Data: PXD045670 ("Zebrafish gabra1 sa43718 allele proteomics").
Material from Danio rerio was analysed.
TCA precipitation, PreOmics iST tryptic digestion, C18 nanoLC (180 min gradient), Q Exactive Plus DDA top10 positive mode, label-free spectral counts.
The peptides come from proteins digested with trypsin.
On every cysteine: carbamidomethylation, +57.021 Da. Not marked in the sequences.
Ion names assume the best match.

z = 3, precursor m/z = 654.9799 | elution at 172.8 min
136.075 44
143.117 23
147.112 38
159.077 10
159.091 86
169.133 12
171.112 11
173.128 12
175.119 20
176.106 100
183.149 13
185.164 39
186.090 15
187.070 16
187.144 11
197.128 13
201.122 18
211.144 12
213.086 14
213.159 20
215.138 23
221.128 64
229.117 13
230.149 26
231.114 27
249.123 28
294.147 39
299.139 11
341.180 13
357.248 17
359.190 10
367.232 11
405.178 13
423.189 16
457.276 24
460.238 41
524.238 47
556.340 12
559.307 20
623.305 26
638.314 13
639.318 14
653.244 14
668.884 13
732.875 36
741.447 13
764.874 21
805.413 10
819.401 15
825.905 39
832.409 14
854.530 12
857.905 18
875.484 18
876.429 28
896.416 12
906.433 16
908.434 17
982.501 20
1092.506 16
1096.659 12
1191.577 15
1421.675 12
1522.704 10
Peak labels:
- y1, 147.112
- y2, 294.147
- y3, 423.189
- y4, 524.238
- y5, 623.305
- y7, 896.416
- y12++, 764.874
- y14++, 857.905
- y15++, 908.434
- b2, 249.123
- y2-CH4SO, 230.149
- y3-CH4SO, 359.190
- y3-H2O, 405.178
- y4-CH4SO, 460.238
- y5-CH4SO, 559.307
- y12-CH4SO++, 732.875
- y14-CH4SO++, 825.905
- y15-CH4SO++, 876.429
- b2-H2O, 231.114
- b12-H2O, 1421.675
- a2, 221.128
- Imm-W, 159.091
Interpretation: FTADFRDLTSWVTEM(ox)K
How sure: very high
Lower-ranked matches: none found
Elemental formula: C88H131N21O28S | Explained intensity: 47% | Protein's organism: Danio rerio | Measured neutral mass: 1961.918 Da | Order taken from the database: A3-D4, F5-T9, S10-W11